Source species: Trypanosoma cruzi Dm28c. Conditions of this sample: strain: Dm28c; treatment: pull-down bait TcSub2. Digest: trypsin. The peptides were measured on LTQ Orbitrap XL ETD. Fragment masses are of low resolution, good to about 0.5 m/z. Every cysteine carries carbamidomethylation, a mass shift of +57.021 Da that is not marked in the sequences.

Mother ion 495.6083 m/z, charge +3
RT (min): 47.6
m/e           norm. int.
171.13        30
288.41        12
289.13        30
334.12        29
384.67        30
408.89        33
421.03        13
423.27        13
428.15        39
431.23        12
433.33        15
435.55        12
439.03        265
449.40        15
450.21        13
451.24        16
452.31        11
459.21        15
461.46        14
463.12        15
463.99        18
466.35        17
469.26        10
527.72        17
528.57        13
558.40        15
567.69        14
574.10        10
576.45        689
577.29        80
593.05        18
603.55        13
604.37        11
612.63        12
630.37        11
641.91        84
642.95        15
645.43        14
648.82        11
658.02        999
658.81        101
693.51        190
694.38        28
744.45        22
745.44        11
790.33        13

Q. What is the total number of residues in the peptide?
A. The peptide has 14 residues.

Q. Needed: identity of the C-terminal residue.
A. Lysine, K.

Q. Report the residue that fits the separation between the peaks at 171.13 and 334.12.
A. The peaks are 162.99 apart, matching tyrosine (Y) with residue mass 163.06.

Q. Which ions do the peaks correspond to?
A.
428.15: y8^2
576.45: y11^2
658.02: y12^2
439.03: y12^3
693.51: y13^2
171.13: b2
334.12: b3

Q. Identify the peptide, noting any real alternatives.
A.
1. VAYPLSHIEGALSK - confident, 99%

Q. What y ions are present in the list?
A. y8, y11, y12 and y13.

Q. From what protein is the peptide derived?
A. Phosphoenolpyruvate carboxykinase (ATP), glycosomal (PEPCK, P51058), residues 308 to 321; the same sequence is also encoded elsewhere (other genes: 6).

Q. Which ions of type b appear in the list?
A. b2 and b3.